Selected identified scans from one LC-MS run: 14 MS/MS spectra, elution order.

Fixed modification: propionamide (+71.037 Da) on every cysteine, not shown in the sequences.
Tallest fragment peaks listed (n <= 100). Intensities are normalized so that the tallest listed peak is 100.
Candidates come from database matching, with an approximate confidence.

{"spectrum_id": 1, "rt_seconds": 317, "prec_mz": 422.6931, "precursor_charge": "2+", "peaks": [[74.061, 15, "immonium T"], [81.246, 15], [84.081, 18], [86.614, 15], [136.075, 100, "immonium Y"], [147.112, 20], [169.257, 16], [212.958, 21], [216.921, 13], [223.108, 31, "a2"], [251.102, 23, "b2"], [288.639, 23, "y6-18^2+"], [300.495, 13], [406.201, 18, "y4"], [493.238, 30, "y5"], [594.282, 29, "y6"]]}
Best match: YSTSGSSR
Certainty: probable, 90%
Next best: nothing close
Theoretical neutral mass: 843.3723 Da | Mass error: -0.7 ppm | Backbone bonds with an ion: 3 of 7 | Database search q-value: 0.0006

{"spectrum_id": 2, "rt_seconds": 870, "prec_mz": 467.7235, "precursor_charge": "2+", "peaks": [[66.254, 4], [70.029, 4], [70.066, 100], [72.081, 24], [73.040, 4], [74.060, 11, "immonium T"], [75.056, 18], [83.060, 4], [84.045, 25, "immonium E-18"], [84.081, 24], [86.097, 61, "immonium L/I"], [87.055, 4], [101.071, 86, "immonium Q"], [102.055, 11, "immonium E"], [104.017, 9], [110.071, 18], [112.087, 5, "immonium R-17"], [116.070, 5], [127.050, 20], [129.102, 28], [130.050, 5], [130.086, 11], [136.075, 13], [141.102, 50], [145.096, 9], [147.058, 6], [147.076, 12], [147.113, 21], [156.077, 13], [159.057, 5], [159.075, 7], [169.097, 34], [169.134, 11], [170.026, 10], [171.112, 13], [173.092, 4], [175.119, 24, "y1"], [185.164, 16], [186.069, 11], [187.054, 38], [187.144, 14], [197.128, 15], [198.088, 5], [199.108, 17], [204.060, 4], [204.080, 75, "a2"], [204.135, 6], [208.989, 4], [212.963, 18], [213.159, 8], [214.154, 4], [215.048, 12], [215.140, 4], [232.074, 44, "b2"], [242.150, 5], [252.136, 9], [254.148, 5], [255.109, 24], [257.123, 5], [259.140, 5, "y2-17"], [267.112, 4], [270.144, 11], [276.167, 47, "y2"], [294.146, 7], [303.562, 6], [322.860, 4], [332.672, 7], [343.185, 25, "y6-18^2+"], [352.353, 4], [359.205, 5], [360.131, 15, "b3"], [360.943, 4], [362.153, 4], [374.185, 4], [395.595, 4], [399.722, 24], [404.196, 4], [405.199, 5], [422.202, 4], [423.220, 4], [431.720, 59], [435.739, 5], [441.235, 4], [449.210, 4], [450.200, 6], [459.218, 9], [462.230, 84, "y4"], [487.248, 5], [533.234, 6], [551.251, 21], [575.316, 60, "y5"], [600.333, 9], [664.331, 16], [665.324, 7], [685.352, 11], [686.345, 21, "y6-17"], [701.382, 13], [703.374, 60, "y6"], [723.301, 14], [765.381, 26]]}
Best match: GCQLGETR
Certainty: secure, 98%
Next best: nothing close
Theoretical neutral mass: 933.4338 Da | Mass error: -1.5 ppm | Backbone bonds with an ion: 5 of 7 | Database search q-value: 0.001

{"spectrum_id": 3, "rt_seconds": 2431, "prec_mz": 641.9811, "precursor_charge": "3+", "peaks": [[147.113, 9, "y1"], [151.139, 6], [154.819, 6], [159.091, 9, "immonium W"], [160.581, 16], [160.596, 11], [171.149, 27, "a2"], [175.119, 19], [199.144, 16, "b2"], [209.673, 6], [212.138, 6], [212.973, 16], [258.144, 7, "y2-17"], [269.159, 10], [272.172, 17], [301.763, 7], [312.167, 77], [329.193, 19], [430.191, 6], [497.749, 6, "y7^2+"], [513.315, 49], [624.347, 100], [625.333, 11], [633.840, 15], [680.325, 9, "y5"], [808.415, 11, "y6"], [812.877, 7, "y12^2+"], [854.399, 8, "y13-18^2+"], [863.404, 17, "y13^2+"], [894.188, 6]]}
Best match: VVTKEEDEWKEFEQK
Certainty: probable, 90%
Next best: nothing close
Theoretical neutral mass: 1922.9262 Da | Mass error: -2.4 ppm | Backbone bonds with an ion: 6 of 14 | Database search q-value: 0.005

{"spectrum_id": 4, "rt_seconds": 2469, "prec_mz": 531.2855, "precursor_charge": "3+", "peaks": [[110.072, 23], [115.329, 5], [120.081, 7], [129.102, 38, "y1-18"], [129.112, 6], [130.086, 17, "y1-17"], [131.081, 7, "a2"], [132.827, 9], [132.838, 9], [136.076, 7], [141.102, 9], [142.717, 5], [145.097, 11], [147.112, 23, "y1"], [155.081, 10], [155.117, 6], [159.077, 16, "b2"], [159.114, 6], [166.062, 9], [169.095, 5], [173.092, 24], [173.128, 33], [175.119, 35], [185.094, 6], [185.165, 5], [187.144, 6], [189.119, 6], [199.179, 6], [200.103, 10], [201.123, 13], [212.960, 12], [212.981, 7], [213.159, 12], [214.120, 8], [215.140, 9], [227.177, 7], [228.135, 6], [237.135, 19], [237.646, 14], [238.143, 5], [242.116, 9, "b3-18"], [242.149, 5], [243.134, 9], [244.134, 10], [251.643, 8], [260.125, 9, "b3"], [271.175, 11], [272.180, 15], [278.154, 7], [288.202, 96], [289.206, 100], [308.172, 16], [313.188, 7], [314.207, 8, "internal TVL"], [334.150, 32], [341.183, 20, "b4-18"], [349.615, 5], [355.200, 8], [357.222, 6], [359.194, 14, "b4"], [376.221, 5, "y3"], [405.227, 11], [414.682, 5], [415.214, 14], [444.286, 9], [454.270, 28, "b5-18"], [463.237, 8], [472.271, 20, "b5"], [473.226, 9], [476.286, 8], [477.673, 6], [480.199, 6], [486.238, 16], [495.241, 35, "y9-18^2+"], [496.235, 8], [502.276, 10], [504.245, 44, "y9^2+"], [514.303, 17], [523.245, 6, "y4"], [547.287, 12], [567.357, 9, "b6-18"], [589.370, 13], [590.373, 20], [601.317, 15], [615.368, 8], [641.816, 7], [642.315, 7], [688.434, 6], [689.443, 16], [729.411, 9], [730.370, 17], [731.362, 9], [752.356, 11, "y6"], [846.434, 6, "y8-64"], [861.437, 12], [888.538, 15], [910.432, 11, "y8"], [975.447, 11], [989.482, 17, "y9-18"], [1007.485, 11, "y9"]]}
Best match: TGTVLIPGTTQM(ox)TQK
Certainty: secure, 99%
Next best: nothing close
Theoretical neutral mass: 1590.8287 Da | Mass error: +3.7 ppm | Backbone bonds with an ion: 10 of 14 | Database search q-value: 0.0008

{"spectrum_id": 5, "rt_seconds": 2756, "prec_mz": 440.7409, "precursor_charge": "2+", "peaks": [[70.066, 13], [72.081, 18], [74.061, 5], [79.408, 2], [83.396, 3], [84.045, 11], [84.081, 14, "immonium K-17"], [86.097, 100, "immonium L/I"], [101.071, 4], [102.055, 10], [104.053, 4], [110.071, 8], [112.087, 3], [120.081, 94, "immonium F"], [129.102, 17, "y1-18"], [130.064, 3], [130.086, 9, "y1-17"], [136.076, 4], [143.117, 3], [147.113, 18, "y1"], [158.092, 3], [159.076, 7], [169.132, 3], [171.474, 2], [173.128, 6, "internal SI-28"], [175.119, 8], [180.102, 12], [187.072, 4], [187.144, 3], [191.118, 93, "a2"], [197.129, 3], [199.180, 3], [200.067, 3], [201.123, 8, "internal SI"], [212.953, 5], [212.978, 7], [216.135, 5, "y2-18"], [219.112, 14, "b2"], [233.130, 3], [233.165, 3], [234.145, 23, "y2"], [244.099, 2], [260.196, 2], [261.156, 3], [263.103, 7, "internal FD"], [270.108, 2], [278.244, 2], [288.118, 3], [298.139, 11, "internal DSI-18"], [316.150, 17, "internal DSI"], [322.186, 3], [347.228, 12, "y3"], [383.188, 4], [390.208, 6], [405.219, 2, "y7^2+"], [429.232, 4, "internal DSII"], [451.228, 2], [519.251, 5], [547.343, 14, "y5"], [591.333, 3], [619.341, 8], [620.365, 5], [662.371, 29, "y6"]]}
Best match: AFDSIISK
Certainty: secure, 98%
Next best: nothing close
Theoretical neutral mass: 879.4702 Da | Mass error: -3.3 ppm | Backbone bonds with an ion: 6 of 7 | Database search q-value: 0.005

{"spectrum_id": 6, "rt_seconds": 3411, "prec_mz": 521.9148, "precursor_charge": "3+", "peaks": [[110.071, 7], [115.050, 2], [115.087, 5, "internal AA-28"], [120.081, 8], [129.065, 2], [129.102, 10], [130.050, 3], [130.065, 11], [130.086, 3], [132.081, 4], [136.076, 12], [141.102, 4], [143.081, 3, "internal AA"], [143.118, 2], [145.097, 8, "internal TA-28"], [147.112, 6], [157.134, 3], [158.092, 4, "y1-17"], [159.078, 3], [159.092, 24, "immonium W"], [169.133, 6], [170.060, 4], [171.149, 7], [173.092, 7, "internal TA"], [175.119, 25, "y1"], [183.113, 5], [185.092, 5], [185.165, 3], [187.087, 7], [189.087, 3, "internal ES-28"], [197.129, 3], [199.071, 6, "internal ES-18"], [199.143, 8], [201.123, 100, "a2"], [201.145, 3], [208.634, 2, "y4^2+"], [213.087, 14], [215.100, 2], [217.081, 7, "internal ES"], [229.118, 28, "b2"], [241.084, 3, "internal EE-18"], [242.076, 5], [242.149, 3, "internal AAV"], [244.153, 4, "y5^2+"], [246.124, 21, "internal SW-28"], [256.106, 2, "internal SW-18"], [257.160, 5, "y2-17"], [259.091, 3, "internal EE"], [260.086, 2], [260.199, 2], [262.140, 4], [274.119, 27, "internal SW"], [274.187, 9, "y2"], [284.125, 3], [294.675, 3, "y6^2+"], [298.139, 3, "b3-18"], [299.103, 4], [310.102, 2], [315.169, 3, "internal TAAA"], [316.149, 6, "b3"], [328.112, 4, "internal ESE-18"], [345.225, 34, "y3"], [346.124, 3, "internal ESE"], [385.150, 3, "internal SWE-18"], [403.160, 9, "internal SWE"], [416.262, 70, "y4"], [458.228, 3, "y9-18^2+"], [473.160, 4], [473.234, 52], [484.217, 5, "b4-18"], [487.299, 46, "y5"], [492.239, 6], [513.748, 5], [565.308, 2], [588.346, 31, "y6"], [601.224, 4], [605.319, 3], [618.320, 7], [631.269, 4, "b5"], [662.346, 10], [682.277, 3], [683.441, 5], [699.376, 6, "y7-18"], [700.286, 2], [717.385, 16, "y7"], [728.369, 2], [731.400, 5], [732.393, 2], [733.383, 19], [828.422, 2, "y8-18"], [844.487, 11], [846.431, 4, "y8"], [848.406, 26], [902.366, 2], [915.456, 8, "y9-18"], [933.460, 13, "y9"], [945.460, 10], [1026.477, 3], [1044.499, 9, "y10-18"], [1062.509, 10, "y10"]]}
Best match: DLSWESEETAAAVR
Certainty: secure, 99%
Next best: nothing close
Theoretical neutral mass: 1562.7213 Da | Mass error: +0.8 ppm | Backbone bonds with an ion: 12 of 13 | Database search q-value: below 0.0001
Probably co-isolated: VPDAGLMWR, 2+, precursor 522.77. Ions: b2 197.129, y3 492.239, y4 605.319, y5 662.346, y6 733.383, y7 848.406, y8 945.460

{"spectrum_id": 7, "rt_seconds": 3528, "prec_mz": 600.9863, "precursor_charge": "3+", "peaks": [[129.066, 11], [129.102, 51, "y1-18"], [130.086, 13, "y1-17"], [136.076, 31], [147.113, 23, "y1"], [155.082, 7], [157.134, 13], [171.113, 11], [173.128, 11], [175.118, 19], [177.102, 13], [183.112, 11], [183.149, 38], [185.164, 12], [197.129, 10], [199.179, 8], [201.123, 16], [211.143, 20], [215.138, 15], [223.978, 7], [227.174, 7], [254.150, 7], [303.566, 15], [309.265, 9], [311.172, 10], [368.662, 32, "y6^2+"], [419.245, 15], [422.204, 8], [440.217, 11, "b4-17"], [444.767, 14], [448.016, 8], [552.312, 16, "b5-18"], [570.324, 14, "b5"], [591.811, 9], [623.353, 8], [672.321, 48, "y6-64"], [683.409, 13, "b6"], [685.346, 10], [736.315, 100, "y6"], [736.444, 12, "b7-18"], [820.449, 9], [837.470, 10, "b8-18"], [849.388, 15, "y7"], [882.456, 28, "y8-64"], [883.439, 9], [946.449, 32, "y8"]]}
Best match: QQVTILATPLPEESM(ox)K
Certainty: probable, 90%
Next best: nothing close
Theoretical neutral mass: 1799.9339 Da | Mass error: +1.8 ppm | Backbone bonds with an ion: 6 of 15 | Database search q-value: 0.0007

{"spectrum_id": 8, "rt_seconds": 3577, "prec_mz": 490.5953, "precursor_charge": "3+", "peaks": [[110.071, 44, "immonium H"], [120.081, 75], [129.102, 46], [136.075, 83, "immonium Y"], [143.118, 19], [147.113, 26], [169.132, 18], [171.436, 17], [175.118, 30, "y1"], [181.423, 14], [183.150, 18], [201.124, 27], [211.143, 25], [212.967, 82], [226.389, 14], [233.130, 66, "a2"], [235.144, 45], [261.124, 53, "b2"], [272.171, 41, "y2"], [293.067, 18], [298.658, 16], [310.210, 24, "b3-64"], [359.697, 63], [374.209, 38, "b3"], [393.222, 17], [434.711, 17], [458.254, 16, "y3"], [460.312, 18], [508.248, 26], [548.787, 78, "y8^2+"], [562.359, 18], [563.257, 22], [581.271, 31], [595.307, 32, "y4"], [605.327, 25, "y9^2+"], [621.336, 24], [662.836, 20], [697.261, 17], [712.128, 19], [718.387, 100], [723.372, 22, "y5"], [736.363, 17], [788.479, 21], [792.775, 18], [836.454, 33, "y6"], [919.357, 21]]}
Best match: M(ox)LIPYIQHWPR
Certainty: secure, 99%
Next best: nothing close
Theoretical neutral mass: 1468.7649 Da | Mass error: -0.6 ppm | Backbone bonds with an ion: 8 of 10 | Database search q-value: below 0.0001

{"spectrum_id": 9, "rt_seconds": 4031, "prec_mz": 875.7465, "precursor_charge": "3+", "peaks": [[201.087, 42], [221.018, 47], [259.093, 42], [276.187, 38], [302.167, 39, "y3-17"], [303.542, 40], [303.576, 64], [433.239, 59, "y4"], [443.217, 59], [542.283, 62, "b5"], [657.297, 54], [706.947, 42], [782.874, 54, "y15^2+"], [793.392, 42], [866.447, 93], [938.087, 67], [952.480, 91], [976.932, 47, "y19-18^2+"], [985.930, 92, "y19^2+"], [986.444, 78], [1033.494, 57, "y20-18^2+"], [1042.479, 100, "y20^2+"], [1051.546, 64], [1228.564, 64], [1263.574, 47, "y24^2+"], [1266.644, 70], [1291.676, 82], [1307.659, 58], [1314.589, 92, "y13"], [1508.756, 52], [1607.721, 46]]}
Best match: VAEELIFGSDHITTGASSDFDNATK
Certainty: probable, 90%
Next best: nothing close
Theoretical neutral mass: 2624.2242 Da | Mass error: -2.5 ppm | Backbone bonds with an ion: 6 of 24 | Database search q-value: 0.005

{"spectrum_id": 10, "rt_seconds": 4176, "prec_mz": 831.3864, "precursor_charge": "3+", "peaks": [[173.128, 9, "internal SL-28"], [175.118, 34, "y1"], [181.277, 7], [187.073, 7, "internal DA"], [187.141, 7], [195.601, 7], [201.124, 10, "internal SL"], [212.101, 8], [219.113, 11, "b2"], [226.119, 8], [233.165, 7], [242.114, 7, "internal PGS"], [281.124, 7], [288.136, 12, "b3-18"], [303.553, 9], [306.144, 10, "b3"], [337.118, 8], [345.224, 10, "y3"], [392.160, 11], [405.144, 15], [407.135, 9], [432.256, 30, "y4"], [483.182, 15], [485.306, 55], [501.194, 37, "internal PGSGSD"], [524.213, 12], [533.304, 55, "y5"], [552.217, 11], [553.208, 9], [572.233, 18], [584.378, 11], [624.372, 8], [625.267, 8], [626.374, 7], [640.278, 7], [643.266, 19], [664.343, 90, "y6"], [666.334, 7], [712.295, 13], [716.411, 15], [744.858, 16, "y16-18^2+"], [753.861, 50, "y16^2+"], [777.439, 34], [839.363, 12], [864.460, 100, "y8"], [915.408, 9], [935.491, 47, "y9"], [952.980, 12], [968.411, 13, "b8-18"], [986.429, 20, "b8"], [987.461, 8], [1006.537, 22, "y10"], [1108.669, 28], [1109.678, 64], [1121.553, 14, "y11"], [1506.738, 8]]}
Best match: FASYCLTEPGSGSDAASLMTSAVR
Certainty: secure, 99%
Next best: nothing close
Theoretical neutral mass: 2491.1359 Da | Mass error: +0.6 ppm | Backbone bonds with an ion: 12 of 23 | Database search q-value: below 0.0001
Probably co-isolated: AAM(ox)DFPGASVIVPQLK, 2+, precursor 830.44. Ions: b4 405.144, y4 485.306, y5 584.378, y11 1108.669

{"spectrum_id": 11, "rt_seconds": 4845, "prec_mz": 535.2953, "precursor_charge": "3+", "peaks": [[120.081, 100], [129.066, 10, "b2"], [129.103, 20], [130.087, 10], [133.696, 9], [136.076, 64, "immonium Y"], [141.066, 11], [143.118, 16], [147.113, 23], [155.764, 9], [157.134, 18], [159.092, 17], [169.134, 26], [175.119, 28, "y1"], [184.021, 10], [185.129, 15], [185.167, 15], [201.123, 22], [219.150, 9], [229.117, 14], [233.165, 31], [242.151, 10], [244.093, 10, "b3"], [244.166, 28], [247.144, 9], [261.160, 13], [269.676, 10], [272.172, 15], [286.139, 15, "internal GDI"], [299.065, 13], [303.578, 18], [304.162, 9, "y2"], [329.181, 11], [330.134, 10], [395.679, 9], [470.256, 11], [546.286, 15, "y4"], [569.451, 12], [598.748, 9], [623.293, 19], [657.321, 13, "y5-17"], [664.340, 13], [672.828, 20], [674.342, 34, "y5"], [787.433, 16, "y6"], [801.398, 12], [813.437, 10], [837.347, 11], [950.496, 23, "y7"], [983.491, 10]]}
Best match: AGDIALLYLQEIER
Certainty: secure, 99%
Next best: nothing close
Theoretical neutral mass: 1602.8617 Da | Mass error: +1.5 ppm | Backbone bonds with an ion: 8 of 13 | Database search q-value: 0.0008

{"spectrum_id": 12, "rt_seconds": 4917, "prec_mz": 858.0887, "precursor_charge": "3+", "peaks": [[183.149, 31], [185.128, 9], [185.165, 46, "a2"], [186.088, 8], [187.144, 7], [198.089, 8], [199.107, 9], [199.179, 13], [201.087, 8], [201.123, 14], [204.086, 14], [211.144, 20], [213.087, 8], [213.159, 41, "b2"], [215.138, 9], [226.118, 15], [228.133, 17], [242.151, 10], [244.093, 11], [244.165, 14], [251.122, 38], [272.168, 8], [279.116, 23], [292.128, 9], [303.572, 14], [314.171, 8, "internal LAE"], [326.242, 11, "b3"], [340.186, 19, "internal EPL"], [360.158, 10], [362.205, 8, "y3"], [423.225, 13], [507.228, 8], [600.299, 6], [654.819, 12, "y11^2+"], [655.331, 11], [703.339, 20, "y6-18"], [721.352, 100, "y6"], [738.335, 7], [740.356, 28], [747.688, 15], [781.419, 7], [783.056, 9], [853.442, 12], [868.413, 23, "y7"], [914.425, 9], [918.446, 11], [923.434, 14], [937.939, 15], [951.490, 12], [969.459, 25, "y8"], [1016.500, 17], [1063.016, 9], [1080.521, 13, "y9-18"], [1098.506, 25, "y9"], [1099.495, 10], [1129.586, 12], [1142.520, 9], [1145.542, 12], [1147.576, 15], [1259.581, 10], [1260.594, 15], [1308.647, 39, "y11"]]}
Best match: VILAEFNYNAEPLETFPFDQSK
Certainty: probable, 90%
Next best: nothing close
Theoretical neutral mass: 2571.2533 Da | Mass error: -3.5 ppm | Backbone bonds with an ion: 8 of 21 | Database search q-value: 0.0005

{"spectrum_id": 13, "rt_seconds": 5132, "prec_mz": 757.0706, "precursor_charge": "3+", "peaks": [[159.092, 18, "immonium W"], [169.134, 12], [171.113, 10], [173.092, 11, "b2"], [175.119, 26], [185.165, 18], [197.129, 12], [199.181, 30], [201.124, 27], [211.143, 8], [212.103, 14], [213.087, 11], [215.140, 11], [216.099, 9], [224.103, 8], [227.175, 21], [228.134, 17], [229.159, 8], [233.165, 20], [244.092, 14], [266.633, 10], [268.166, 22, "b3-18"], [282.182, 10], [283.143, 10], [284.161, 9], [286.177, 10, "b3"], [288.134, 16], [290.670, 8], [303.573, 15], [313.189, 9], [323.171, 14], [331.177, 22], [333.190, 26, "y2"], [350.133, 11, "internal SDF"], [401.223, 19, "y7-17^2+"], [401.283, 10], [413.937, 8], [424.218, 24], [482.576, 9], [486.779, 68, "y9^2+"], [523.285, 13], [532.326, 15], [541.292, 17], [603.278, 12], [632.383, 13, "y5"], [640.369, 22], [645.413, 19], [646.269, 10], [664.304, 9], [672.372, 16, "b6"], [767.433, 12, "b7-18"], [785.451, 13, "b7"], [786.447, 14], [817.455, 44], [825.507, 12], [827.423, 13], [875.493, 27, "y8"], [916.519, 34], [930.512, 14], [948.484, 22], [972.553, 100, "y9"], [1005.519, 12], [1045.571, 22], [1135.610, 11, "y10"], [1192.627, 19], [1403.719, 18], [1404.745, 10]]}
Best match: ATLVCLISDFYPGSVTVVWK
Certainty: probable, 90%
Next best: nothing close
Theoretical neutral mass: 2268.1864 Da | Mass error: +1.6 ppm | Backbone bonds with an ion: 9 of 19 | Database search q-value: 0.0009

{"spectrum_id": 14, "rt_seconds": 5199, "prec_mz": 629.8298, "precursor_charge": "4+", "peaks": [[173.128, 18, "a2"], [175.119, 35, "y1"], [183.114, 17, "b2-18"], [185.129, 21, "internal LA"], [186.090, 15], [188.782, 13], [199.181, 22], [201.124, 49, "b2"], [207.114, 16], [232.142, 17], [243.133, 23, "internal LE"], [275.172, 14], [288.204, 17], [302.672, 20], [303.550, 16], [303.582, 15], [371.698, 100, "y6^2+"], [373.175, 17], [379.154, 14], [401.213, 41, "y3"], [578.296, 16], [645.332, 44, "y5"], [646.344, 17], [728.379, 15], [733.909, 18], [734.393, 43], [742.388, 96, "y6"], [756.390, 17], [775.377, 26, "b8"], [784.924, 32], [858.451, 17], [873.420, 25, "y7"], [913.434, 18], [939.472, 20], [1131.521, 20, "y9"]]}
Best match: LSTVASTDILATVLEEMPPFPER
Certainty: probable, 90%
Next best: nothing close
Theoretical neutral mass: 2515.2880 Da | Mass error: +0.8 ppm | Backbone bonds with an ion: 8 of 22 | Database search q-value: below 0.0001

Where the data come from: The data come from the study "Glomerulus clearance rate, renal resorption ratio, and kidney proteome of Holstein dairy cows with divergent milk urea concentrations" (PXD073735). Species: Bos taurus. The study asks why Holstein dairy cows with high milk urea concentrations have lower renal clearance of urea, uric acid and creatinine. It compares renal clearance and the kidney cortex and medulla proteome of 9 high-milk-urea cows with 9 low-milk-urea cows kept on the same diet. Digest: trypsin. The mass spectrometer used for acquisition was Q Exactive HF.